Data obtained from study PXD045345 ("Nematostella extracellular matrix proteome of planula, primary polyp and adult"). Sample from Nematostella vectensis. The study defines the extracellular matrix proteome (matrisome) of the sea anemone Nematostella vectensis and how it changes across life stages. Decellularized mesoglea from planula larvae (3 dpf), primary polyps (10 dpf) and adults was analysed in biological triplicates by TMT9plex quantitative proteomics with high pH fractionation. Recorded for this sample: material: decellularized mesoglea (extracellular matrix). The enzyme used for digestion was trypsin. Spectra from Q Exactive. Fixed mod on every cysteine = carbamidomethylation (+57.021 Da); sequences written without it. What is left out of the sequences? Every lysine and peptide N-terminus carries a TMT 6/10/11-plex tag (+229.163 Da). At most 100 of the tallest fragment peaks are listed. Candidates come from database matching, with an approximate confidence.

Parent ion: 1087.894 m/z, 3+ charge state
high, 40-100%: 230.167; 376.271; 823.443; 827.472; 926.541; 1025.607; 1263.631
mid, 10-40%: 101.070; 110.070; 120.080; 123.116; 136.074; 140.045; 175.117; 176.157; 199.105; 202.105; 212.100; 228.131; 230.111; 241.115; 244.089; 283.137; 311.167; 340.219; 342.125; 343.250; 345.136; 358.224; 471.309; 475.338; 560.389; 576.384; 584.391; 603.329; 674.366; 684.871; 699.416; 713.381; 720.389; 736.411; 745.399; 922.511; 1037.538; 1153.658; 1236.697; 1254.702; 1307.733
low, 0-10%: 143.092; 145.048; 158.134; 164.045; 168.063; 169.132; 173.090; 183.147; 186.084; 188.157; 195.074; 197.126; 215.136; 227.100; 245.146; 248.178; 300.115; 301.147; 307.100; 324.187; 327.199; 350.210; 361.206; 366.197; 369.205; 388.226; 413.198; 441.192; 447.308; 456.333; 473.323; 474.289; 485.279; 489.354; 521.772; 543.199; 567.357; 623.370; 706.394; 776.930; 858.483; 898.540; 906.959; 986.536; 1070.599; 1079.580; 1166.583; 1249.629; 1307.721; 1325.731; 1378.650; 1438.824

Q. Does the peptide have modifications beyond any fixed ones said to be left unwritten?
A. None.

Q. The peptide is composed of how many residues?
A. Peptide length = 25 residues.

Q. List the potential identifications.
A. QLIDQVVQTALSETQDPEDVSCTVK, confident, 99%

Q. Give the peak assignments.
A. y1 (376.271), y2 (475.338), y3 (576.384), y4 (736.411), y5 (823.443), y6 (922.511), y7 (1037.538), y8 (1166.583), y9 (1263.631), y10 (1378.650), b1 (358.224), b2 (471.309), b3 (584.391), b4 (699.416), b5 (827.472), b6 (926.541), b7 (1025.607), b8 (1153.658), b9 (1254.702), b10 (1325.731), b11 (1438.824), b3-17 (567.357), b9-18 (1236.697), b10-18 (1307.733), a6 (898.540), internal TA (173.090), internal PE-28 (199.105), internal QT-18 (212.100), internal PE (227.100), internal QV (228.131), internal QT (230.111), internal DQ (244.089), internal QTA-18 (283.137), internal QTA (301.147), internal QVV (327.199), internal DPE (342.125), internal TQD (345.136), internal PEDV (441.192), Q immonium (101.070), tag ion (230.167)

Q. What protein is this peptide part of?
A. Clathrin heavy chain (NEMVEDRAFT_v1g163153, A7RVC0), residues 970 to 994.